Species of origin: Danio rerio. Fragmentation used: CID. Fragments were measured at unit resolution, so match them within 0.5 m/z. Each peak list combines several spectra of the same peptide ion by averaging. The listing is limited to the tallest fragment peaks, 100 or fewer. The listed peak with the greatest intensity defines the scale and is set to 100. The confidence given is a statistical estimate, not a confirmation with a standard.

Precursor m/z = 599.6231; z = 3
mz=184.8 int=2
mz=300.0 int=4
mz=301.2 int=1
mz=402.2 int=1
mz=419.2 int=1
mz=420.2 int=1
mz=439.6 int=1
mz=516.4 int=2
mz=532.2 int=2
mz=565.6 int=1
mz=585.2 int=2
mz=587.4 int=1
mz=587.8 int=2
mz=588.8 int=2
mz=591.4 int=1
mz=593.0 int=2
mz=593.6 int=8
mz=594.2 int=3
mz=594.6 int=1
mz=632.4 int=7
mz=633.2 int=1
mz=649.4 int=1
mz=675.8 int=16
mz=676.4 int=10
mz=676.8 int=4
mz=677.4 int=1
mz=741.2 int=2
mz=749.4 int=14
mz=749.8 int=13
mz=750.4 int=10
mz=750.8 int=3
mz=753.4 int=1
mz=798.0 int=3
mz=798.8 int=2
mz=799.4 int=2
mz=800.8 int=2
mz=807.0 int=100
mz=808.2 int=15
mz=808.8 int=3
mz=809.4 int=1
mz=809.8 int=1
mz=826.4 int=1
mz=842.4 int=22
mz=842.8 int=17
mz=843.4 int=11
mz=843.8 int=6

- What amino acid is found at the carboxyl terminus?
  It is lysine (K).

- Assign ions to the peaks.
  632.4 → y11²⁺
675.8 → y12²⁺
749.8 → y13²⁺
807.0 → y14²⁺
842.4 → y15²⁺
300.0 → b3
798.0 → y14-H2O²⁺
593.6 → parent-H2O³⁺

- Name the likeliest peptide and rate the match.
  IADFSSNLAEEEEKSK
Chance of being right: 0.99

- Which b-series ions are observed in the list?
  b3.

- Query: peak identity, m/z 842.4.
  m/z 842.4 corresponds to y15²⁺, i.e. the last 15 residues (ADFSSNLAEEEEKSK), charge 2+.

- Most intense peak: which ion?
  The ion y14²⁺ accounts for m/z 807.0: the last 14 residues (DFSSNLAEEEEKSK), charge 2+.

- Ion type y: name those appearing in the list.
  y11, y12, y13, y14 and y15.